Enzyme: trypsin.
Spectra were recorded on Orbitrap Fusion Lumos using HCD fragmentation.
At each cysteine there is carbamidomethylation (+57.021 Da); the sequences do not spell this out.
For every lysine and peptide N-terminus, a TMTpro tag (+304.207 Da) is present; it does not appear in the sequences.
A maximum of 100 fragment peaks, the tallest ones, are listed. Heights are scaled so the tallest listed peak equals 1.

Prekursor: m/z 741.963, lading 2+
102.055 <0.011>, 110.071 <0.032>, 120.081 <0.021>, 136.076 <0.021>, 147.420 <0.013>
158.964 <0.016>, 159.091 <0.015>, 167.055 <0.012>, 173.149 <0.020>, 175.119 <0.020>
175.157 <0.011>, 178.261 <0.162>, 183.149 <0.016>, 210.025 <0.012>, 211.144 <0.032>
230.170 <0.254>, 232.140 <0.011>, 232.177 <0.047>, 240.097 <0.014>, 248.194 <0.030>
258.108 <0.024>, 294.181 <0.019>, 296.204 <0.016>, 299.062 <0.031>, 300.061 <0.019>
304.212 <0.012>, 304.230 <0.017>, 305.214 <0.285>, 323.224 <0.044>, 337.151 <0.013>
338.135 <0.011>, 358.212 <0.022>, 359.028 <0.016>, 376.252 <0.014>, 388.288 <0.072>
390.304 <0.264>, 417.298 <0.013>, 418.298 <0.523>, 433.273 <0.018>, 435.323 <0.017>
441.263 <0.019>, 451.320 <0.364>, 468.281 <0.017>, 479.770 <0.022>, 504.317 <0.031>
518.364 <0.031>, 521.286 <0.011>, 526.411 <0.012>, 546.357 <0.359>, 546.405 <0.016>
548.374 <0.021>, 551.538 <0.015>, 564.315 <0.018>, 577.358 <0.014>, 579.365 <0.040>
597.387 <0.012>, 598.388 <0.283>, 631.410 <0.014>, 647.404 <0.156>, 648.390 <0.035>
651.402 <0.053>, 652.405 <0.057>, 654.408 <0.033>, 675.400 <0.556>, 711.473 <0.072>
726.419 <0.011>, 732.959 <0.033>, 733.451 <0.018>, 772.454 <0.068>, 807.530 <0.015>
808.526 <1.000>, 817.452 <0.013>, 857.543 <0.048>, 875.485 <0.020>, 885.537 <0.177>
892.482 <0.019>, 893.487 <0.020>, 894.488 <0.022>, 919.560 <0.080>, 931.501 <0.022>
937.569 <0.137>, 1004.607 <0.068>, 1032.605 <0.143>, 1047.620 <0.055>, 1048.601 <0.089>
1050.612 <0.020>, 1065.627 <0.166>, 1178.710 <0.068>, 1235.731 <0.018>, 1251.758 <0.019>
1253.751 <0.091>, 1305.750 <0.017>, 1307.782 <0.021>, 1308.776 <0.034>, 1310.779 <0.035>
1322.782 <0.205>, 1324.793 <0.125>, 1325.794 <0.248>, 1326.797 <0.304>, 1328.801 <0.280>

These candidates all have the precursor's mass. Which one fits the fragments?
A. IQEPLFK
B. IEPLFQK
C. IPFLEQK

A, namely IQEPLFK. b and y ion matches: 12 for A, 4 for B and 4 for C.

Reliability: 99%
Peak assignments: imm E = 102.055; imm F = 120.081; internal PL-CO = 183.149; internal PL = 211.144; internal QE-H2O = 240.097; internal QE = 258.108; whole tag = 305.214; internal PLF = 358.212; a1 = 390.304; b1 = 418.298; y1 = 451.320; a2 = 518.364; b2 = 546.357; y2 = 598.388; a3 = 647.404; b3 = 675.400; y3 = 711.473; p-H2O^2+ = 732.959; p-NH3^2+ = 733.451; b4 = 772.454; y4 = 808.526; a5 = 857.543; b5 = 885.537; y5-H2O = 919.560; y5 = 937.569; a6 = 1004.607; b6 = 1032.605; y6-H2O = 1047.620; y6-NH3 = 1048.601; y6 = 1065.627